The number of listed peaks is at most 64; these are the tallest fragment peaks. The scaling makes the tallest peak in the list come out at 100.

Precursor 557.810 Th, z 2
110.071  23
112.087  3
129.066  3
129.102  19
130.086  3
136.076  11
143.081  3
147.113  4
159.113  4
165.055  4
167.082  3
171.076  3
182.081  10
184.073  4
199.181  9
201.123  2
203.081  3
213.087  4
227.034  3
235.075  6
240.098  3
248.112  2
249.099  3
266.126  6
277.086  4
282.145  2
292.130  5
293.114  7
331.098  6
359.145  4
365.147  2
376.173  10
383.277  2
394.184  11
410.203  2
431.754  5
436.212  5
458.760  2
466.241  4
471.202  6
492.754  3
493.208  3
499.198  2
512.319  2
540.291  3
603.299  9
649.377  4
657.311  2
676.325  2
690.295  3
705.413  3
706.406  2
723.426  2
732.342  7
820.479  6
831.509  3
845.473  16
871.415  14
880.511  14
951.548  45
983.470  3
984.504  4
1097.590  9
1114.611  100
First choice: LIREHGRAY
Est. probability: 99%
Mods: none
Formula: C49H79N17O13
Calculated monoisotopic mass: 1113.6043 Da
Bonds covered: 6 of 8
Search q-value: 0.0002
Organism: Homo sapiens
Neutral mass: 1113.605 Da
Residues the ladder does not order: L1-R3
Peak annotations: 1114.611 = precursor, 110.071 = immonium H, 845.473 = b7-17, 871.415 = y7-17, 136.076 = immonium Y, 182.081 = y1, 603.299 = y5, 199.181 = a2, 732.342 = y6, 431.754 = b7^2+, 436.212 = y7-17^2+, 466.241 = y4, 984.504 = y8-17, 649.377 = b5, 492.754 = y8-17^2+, 112.087 = immonium R-17, 512.319 = b4, 458.760 = b8-17^2+, 706.406 = b6, 383.277 = b3

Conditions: This one is from Homo sapiens. Recorded for this sample: material: lung tumor tissue; clinical group: non-small cell lung carcinoma; extract: MHC class I immunoprecipitation (W6/32), eluted peptides. Enzyme: none (no digestion step). MS instrument: orbitrap.